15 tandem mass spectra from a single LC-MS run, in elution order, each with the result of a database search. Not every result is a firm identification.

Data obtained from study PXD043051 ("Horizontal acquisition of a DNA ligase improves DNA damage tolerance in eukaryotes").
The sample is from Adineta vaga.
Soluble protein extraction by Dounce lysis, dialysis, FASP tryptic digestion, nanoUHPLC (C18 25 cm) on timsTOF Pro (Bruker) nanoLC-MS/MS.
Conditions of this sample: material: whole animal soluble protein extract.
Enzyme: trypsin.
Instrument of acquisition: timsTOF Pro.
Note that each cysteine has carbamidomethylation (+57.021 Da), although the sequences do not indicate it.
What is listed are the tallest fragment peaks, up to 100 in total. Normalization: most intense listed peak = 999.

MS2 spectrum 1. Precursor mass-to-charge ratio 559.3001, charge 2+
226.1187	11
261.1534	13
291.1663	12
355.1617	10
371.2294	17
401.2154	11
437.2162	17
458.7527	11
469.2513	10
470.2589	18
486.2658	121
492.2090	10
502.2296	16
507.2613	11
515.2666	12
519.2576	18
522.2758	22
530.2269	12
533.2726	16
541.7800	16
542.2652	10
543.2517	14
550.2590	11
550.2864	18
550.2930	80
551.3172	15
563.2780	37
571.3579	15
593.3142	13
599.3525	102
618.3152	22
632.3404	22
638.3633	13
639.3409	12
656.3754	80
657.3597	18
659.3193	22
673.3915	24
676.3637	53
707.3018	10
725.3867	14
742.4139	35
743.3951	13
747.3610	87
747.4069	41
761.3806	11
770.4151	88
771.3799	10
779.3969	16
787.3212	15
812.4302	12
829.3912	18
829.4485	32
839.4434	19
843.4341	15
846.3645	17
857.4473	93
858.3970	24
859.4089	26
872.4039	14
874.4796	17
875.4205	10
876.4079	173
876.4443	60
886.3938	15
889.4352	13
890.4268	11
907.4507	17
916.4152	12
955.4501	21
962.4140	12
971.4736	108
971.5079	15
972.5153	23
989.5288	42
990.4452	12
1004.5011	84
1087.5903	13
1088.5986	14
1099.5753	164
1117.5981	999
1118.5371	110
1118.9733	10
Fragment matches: 261.1534: y2 +NK, 519.2576: y5 +GNS, 632.3404: y6 +I, 761.3806: y7 +E, 874.4796: y8 +L, 486.2658: b4, 599.3525: b5 +I, 656.3754: b6 +G, 770.4151: b7 +N, 857.4473: b8 +S, 971.4736: b9 +N, 502.2296: y5-NH3, 638.3633: b6-H2O, 639.3409: b6-NH3, 839.4434: b8-H2O, 571.3579: a5, 829.4485: a8, 550.2930: precursor-H2O²⁺, 1117.5981: precursor
Assignment: RSLEIGNSNK
Match confidence: 0.99
Explained intensity: 53%
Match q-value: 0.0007
Stretches of unproven order: R1-S2
Apparently also in the isolation window: KIEALGSQSGK (2+), giving 291.1663: y3, 371.2294: b3, 563.2780: y6, 676.3637: y7, 876.4443: y9, 989.5288: y10

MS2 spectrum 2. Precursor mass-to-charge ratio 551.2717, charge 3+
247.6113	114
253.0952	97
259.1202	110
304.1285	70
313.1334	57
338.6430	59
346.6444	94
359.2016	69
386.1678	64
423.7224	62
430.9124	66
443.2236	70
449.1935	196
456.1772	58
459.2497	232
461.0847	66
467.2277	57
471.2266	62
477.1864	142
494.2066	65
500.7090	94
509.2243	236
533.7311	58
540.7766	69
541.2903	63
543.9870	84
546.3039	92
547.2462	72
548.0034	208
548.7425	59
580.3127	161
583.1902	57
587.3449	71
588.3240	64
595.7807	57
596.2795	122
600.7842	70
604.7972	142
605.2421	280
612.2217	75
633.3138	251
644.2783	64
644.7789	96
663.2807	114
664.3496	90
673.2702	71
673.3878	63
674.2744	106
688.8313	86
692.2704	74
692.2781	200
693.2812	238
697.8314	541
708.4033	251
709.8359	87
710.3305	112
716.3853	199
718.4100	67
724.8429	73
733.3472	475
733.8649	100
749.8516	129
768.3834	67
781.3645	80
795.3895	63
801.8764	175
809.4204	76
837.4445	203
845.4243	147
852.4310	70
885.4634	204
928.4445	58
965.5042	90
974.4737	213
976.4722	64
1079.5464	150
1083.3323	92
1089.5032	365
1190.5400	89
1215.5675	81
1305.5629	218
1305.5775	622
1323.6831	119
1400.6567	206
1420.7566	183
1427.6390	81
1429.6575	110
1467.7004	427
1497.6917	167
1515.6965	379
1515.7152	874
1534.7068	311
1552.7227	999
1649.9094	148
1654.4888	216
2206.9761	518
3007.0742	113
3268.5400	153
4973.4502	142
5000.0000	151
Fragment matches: 467.2277: y3 +EYR, 580.3127: y4 +I, 708.4033: y5 +K, 837.4445: y6 +E, 965.5042: y7 +Q, 1079.5464: y8 +N, 604.7972: y9²⁺ +E, 633.3138: y10²⁺ +G, 596.2795: y9-NH3²⁺
Assignment: ISADGENQEKIEYR
Match confidence: 0.90
Explained intensity: 9%
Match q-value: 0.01
Stretches of unproven order: I1-D4, E12-R14

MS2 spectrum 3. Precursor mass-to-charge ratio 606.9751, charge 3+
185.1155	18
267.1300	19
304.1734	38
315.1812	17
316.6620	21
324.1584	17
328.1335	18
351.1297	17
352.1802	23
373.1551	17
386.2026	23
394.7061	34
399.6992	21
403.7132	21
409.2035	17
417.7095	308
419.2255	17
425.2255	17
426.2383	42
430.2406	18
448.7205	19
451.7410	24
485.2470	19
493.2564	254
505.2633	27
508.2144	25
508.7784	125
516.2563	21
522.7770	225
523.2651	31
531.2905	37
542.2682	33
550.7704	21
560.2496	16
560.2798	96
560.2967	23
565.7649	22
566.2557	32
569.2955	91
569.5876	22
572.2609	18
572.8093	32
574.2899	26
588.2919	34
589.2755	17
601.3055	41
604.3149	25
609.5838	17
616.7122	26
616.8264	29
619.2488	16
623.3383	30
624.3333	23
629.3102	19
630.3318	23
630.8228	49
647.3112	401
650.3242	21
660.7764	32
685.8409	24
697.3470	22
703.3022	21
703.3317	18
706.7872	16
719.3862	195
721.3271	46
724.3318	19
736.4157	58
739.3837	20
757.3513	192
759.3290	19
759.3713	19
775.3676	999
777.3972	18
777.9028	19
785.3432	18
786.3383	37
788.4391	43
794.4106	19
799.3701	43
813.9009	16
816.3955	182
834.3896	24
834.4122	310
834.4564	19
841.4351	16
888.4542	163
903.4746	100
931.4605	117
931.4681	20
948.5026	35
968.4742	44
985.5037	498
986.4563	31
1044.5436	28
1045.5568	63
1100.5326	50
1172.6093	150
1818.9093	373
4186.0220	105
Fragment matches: 560.2798: y4, 647.3112: y5 +S, 324.1584: y5²⁺, 775.3676: y6 +Q, 888.4542: y7 +I, 985.5037: y8 +P, 493.2564: y8²⁺, 1100.5326: y9 +D, 550.7704: y9²⁺, 777.3972: y13²⁺, 841.4351: y14²⁺ +Q, 719.3862: b6, 834.4122: b7 +D, 417.7095: b7²⁺, 931.4605: b8 +P, 1044.5436: b9 +I, 522.7770: b9²⁺, 1172.6093: b10 +Q, 630.3318: b11²⁺ +S, 542.2682: y4-H2O, 757.3513: y6-H2O, 968.4742: y8-NH3, 588.2919: b5-H2O, 589.2755: b5-NH3, 816.3955: b7-H2O, 685.8409: b12-H2O²⁺, 813.9009: b14-H2O²⁺, 903.4746: a8, 601.3055: precursor-NH3³⁺, 1818.9093: precursor, 426.2383: int PIQS, 777.9028: y13²⁺ iso1
Assignment: HQKPDLDPIQSEQQR
Match confidence: 0.99
Explained intensity: 72%
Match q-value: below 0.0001
Stretches of unproven order: K3-L6, E12-R15

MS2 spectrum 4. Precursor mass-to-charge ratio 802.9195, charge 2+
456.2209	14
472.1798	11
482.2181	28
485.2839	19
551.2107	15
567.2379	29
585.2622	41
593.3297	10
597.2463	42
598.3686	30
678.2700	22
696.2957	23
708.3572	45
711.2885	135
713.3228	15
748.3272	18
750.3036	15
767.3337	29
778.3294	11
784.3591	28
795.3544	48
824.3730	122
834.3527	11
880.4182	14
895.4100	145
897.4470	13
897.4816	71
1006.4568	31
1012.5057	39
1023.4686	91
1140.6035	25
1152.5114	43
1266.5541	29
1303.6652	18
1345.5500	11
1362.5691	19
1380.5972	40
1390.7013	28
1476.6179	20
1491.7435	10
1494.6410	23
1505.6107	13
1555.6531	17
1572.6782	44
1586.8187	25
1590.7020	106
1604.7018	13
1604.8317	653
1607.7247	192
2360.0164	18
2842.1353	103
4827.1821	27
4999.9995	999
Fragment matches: 485.2839: y4, 598.3686: y5 +I, 897.4816: y8 +PSD, 1012.5057: y9 +D, 1140.6035: y10 +K, 1303.6652: y11 +Y, 1390.7013: y12 +S, 1491.7435: y13 +T, 593.3297: b5, 708.3572: b6 +D, 1604.8317: precursor
Assignment: LTSYKDPSDIPNVR
Match confidence: 0.90
Explained intensity: 26%
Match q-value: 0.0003
Stretches of unproven order: P7-D9, P11-R14

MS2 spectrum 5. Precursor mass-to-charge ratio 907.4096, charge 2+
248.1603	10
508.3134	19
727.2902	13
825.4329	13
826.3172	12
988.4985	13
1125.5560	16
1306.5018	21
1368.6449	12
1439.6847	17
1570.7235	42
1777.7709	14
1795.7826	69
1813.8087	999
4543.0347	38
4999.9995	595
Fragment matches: 248.1603: y2 +TK, 508.3134: y4 +FI, 825.4329: y7 +TTD, 988.4985: y8 +Y, 1125.5560: y9 +H, 1368.6449: y11 +NE, 1439.6847: y12 +A, 1570.7235: y13 +M, 826.3172: b7, 1306.5018: b11, 727.2902: b12²⁺ +F, 1813.8087: precursor
Assignment: NEMANEHYTTDFITK
Match confidence: 0.90
Explained intensity: 62%
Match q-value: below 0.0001
Stretches of unproven order: N1-E2, N5-E6, T9-D11, T14-K15

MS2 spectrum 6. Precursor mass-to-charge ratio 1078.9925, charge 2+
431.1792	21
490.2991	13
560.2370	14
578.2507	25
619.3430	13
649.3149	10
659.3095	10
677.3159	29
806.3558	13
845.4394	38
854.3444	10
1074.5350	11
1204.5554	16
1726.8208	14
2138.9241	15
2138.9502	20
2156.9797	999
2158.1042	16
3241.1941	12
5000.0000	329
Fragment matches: 490.2991: y4, 619.3430: y5 +E, 845.4394: y7 +PE, 1204.5554: y10 +MNN, 1726.8208: y14, 431.1792: b4, 578.2507: b5 +F, 677.3159: b6 +V, 806.3558: b7 +E, 560.2370: b5-H2O, 659.3095: b6-H2O, 2156.9797: precursor
Assignment: TEEAFVEFMNNPEEQSKK
Match confidence: 0.90
Explained intensity: 74%
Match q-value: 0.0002
Stretches of unproven order: T1-A4, M9-N11, P12-E13, Q15-K18

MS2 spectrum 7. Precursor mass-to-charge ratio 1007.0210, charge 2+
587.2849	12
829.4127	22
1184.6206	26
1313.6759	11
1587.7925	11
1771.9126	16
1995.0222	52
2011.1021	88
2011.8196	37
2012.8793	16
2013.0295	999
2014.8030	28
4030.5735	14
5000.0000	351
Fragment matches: 1184.6206: y10, 1313.6759: y11 +E, 587.2849: b5, 829.4127: b7 +IE, 2013.0295: precursor
Assignment: EILACIEPIKENDEAIR
Match confidence: 0.60

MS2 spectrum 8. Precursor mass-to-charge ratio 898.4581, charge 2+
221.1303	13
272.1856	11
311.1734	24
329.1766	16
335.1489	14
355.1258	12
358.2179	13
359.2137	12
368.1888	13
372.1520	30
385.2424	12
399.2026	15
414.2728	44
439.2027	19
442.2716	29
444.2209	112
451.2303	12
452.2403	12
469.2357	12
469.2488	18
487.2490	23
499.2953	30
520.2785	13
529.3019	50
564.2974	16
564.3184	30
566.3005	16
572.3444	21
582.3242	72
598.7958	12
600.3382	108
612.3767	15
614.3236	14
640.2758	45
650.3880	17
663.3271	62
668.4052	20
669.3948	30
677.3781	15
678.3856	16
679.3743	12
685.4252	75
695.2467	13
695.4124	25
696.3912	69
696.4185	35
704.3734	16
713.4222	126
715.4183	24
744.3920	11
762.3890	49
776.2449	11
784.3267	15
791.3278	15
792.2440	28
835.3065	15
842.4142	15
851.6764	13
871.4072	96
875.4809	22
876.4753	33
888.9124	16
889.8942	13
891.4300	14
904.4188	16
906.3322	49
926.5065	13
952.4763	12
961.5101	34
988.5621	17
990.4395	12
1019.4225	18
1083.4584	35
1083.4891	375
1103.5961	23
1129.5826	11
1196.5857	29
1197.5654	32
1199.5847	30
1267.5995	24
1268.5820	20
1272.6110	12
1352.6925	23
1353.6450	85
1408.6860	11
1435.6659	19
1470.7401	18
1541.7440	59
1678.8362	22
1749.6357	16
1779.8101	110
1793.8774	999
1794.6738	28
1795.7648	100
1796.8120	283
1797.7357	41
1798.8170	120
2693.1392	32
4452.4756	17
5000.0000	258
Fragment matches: 444.2209: y4, 614.3236: y6 +GL, 871.4072: y8 +PC, 1083.4891: y10 +PD, 1196.5857: y11 +L, 598.7958: y11²⁺, 1267.5995: y12 +A, 329.1766: b3 +LTN, 442.2716: b4 +I, 529.3019: b5 +S, 600.3382: b6 +A, 713.4222: b7 +L, 1352.6925: b13, 311.1734: b3-H2O, 582.3242: b6-H2O, 695.4124: b7-H2O, 696.3912: b7-NH3, 414.2728: a4, 572.3444: a6, 685.4252: a7, 640.2758: int PDPCGL
Assignment: LTNISALPDPCGLPGDR
Match confidence: 0.99
Explained intensity: 29%
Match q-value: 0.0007
Stretches of unproven order: L1-N3, P8-D9, P10-C11, G12-L13, P14-R17

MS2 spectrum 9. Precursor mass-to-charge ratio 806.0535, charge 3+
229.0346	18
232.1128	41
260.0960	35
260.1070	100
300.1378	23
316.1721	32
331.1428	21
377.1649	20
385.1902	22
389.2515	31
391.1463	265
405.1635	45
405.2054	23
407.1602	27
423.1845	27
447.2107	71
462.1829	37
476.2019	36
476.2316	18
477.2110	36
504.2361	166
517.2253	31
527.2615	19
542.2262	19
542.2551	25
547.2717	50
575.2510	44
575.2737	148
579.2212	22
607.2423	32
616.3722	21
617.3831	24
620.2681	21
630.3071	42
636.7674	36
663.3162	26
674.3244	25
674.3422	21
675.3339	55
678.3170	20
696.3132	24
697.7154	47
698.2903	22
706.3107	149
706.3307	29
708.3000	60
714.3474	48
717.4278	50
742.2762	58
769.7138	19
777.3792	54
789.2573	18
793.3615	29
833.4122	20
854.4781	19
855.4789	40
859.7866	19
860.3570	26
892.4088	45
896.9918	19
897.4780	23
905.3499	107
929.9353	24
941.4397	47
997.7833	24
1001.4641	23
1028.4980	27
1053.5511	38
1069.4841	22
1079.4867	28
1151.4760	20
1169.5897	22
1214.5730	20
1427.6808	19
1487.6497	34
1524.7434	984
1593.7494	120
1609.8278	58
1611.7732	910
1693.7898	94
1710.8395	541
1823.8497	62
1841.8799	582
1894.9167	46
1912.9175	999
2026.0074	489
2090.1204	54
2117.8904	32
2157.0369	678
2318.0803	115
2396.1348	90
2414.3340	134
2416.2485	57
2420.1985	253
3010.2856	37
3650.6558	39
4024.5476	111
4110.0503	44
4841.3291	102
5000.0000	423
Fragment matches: 389.2515: y3 +TLR, 616.3722: y5 +LN, 717.4278: y6 +T, 854.4781: y7 +H, 1169.5897: y10 +DAE, 1427.6808: y13 +GNS, 714.3474: y13²⁺, 1524.7434: y14 +P, 1611.7732: y15 +S, 1710.8395: y16 +V, 1841.8799: y17 +M, 1912.9175: y18 +A, 2026.0074: y19 +I, 2157.0369: y20 +M, 260.1070: b2 +VC, 391.1463: b3 +M, 504.2361: b4 +I, 575.2737: b5 +A, 706.3107: b6 +M, 892.4088: b8 +VS, 1593.7494: y15-H2O, 1693.7898: y16-NH3, 1823.8497: y17-H2O, 1894.9167: y18-H2O, 232.1128: a2, 547.2717: a5, 678.3170: a6, 405.1635: int CMI, 447.2107: int MIAM, 476.2019: int CMIA
Assignment: VCMIAMVSPGNSDAEHTLNTLR
Match confidence: 0.99
Explained intensity: 68%
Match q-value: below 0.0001
Stretches of unproven order: V1-C2, G10-S12, D13-E15, L18-N19, T20-R22

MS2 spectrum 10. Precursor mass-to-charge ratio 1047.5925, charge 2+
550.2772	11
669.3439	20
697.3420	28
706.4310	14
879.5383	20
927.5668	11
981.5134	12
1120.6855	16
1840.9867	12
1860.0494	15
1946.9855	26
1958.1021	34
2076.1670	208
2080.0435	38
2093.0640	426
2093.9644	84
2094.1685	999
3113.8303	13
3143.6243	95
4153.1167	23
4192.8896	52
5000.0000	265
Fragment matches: 879.5383: y8, 1120.6855: y10 +LQ, 1860.0494: y17, 2094.1685: precursor
Assignment: HPAPTELLDLQPLPVNALR
Match confidence: 0.60

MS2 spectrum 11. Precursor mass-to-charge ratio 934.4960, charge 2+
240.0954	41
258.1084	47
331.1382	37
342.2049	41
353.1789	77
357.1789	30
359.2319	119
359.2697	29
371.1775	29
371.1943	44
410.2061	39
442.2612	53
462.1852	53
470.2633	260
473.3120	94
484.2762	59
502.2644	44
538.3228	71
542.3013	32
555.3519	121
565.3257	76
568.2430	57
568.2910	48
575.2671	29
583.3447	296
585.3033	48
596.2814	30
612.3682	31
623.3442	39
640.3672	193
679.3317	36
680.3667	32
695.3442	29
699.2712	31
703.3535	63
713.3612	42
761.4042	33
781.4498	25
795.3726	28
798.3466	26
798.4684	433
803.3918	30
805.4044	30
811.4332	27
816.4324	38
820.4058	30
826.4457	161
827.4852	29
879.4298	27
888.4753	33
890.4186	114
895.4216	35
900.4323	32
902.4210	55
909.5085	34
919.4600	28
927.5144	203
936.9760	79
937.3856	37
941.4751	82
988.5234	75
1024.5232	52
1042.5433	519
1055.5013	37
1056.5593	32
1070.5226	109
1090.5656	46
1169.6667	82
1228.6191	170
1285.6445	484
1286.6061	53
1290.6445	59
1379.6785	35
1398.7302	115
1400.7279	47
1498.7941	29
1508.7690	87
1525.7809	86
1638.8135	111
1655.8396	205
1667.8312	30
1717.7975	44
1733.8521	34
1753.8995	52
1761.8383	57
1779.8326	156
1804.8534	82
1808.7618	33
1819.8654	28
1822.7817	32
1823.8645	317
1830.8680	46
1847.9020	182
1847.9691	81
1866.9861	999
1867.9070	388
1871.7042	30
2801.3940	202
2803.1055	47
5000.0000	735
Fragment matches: 359.2697: y3 +VLK, 473.3120: y4 +N, 798.4684: y7 +PDI, 927.5144: y8 +E, 1042.5433: y9 +D, 1228.6191: y10 +W, 1285.6445: y11 +G, 1398.7302: y12 +L, 1655.8396: y14 +EQ, 342.2049: b3 +LVE, 470.2633: b4 +Q, 583.3447: b5 +L, 640.3672: b6 +G, 826.4457: b7 +W, 941.4751: b8 +D, 1070.5226: b9 +E, 781.4498: y7-NH3, 909.5085: y8-H2O, 1024.5232: y9-H2O, 1508.7690: y13-H2O, 1638.8135: y14-NH3, 565.3257: b5-H2O, 623.3442: b6-NH3, 555.3519: a5, 612.3682: a6, 357.1789: int VEQ, 371.1943: int EQL
Assignment: LVEQLGWDEPDINVLK
Match confidence: 0.99
Explained intensity: 40%
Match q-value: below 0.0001
Stretches of unproven order: L1-V2, P10-I12, V14-K16

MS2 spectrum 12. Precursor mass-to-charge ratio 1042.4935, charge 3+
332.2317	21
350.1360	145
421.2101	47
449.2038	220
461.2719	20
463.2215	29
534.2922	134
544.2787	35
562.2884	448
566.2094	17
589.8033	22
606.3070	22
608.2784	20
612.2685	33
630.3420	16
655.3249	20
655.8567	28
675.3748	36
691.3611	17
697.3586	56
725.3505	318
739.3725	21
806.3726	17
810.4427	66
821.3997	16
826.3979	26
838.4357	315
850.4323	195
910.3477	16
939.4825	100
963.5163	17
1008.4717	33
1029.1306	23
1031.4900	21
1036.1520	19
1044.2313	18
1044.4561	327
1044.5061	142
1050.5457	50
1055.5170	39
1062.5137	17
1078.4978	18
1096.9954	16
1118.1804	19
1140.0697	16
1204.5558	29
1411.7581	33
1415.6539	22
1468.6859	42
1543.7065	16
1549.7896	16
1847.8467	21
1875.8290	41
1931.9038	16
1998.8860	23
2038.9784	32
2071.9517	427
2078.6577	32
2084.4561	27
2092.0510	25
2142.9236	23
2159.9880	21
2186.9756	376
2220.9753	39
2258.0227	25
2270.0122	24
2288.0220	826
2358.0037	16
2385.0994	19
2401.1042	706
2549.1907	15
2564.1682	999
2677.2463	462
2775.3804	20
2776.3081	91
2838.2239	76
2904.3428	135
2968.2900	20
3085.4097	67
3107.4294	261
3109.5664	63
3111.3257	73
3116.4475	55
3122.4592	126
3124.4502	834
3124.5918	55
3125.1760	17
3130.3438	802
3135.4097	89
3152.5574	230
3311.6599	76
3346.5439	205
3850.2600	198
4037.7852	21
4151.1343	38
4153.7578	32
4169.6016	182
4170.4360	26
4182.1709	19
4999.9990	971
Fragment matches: 332.2317: y3 +GKK, 461.2719: y4 +E, 850.4323: y7 +P(ox)EF, 963.5163: y8 +L, 1050.5457: y9 +S, 589.8033: y10²⁺ +Q, 655.3249: y11²⁺ +M, 1875.8290: y15, 2071.9517: y17 +PV, 2186.9756: y18 +D, 2288.0220: y19 +T, 2401.1042: y20 +L, 2564.1682: y21 +Y, 2677.2463: y22 +L, 2776.3081: y23 +V, 350.1360: b3 +GYE, 449.2038: b4 +V, 562.2884: b5 +L, 725.3505: b6 +Y, 838.4357: b7 +L, 939.4825: b8 +T, 2270.0122: y19-H2O, 544.2787: b5-H2O, 2258.0227: b19-H2O, 421.2101: a4, 534.2922: a5, 697.3586: a6, 810.4427: a7
Assignment: GYEVLYLTDPVDQYCMQSLP(ox)EFEGKK
Match confidence: 0.98
Explained intensity: 50%
Stretches of unproven order: G1-E3, P10-V11, D12-C15, P20-F22, G24-K26

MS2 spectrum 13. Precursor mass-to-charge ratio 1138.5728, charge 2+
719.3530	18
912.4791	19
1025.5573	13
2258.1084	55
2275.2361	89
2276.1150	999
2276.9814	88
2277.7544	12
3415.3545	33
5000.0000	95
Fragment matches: 912.4791: y8, 1025.5573: y9 +L, 2276.1150: precursor
Assignment: EVSSLESEVYQLHSLLADEK
Match confidence: 0.60

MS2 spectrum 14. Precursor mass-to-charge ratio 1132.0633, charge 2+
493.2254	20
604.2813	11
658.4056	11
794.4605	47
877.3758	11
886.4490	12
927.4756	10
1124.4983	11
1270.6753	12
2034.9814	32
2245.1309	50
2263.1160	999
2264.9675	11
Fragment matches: 794.4605: y7, 2034.9814: y17, 493.2254: b4, 927.4756: y16-H2O²⁺, 877.3758: b7-H2O, 2263.1160: precursor
Assignment: EVYTWESVTCTIHNIVVGR
Match confidence: 0.60

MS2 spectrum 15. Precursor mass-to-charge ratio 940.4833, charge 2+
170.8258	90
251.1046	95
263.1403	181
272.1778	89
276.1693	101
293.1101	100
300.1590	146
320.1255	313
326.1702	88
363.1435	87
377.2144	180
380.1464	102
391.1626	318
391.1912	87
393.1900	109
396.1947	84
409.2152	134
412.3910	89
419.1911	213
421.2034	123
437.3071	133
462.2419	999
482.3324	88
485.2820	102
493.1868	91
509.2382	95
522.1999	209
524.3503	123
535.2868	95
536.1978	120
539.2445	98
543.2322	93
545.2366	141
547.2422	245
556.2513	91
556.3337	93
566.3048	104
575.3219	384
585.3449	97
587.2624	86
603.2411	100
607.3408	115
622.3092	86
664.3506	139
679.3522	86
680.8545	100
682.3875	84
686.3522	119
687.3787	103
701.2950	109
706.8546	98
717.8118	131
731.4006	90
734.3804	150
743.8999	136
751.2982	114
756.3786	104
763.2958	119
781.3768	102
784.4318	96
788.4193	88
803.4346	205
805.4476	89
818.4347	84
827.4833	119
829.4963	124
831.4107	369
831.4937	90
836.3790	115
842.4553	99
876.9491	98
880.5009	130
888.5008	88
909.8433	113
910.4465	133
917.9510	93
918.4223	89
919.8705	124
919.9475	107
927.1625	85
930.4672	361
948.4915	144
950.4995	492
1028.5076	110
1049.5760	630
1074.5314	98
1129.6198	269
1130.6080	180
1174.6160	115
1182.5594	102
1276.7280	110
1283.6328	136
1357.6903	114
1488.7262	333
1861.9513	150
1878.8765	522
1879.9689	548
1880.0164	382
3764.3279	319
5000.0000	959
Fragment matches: 462.2419: y4, 575.3219: y5 +I, 803.4346: y7 +ID, 950.4995: y8 +F, 1049.5760: y9 +V, 731.4006: y13²⁺, 320.1255: b3 +GFD, 419.1911: b4 +V, 547.2422: b5 +Q, 831.4107: b8 +GNI, 930.4672: b9 +V, 701.2950: b7-NH3, 1879.9689: precursor, 326.1702: int DIP
Assignment: GFDVQGNIVFIDIPMSK
Match confidence: 0.99
Explained intensity: 30%
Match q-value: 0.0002
Stretches of unproven order: G1-D3, G6-I8, I11-D12, P14-K17